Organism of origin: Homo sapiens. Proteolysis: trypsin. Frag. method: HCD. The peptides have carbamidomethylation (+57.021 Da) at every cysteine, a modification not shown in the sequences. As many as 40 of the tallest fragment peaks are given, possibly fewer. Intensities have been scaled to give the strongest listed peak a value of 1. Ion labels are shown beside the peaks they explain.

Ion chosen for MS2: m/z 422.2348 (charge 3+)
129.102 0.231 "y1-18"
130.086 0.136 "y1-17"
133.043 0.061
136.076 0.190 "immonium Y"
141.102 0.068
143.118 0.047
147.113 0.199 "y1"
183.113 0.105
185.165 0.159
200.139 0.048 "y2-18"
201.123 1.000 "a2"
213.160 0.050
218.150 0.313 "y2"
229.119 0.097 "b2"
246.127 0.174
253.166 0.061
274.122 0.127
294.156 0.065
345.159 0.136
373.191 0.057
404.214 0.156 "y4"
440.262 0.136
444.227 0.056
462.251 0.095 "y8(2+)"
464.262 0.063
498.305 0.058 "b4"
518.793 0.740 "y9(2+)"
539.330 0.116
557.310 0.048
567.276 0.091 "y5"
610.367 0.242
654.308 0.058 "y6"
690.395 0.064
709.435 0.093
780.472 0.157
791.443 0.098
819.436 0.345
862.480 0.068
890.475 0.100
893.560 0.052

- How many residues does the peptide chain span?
  Residues: 11.

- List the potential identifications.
  DLLRLSYGEAK - 0.99

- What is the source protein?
  Double-stranded RNA-specific adenosine deaminase (ADAR, P55265), residues 1176 to 1186.

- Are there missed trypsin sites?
  The missed-cleavage count is 1, with no cut after R4.